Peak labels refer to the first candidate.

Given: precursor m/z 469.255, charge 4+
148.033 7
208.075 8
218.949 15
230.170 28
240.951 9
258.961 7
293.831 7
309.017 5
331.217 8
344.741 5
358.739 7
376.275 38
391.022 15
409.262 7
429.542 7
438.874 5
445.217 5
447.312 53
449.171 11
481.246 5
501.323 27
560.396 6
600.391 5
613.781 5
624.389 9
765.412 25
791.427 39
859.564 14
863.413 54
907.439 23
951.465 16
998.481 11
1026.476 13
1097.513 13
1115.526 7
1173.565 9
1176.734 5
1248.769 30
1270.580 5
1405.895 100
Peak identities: 376.275: y1 +K[TMT6plex], 447.312: y2 +A, 560.396: y3 +I, 1173.565: y8, 331.217: b1 +[TMT6plex]-T, 501.323: b3 +VA, 600.391: b4 +V, 951.465: b7 +TPD[Cation:Ca], 230.170: intact tag
Best candidate: [TMT6plex]-TVAVTPDYAEIAK[TMT6plex], carrying a calcium ion in place of two protons (+37.947 Da) at an undetermined site, 0.90
Precursor neutral mass: 1872.991 Da

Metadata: Protease used: trypsin. MS/MS acquired on Orbitrap Fusion Lumos.